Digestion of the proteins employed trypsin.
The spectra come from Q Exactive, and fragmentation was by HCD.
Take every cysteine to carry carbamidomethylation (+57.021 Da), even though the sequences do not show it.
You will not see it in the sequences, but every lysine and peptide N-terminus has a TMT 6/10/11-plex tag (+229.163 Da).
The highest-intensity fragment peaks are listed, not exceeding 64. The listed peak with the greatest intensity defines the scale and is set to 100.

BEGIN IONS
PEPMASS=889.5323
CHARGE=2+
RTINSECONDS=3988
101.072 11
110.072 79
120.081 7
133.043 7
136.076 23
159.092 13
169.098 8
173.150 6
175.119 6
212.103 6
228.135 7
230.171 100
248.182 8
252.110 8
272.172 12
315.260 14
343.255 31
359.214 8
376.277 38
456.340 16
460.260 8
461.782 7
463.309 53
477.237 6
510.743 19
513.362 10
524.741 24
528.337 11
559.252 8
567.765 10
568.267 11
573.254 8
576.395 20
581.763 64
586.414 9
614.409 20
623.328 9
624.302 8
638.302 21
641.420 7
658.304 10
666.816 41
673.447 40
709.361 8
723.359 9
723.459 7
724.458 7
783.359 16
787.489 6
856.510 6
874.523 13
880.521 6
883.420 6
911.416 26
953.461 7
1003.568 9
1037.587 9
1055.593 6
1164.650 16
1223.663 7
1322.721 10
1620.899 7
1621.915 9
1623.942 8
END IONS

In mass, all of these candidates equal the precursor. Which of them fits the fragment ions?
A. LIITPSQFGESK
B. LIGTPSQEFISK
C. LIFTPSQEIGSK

Answer: B

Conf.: near certain, 99%
Identified fragments: 230.171 -> tag ion, 463.309 -> y2, 376.277 -> y1, 343.255 -> b1, 576.395 -> y3, 614.409 -> b4, 1164.650 -> y8, 456.340 -> b2, 315.260 -> a1, 101.072 -> Q immonium, 513.362 -> b3, 1322.721 -> y10, 586.414 -> a4, 1037.587 -> b8-H2O, 723.459 -> y4, 120.081 -> F immonium, 477.237 -> EFIS internal, 1055.593 -> b8, 880.521 -> precursor-H2O++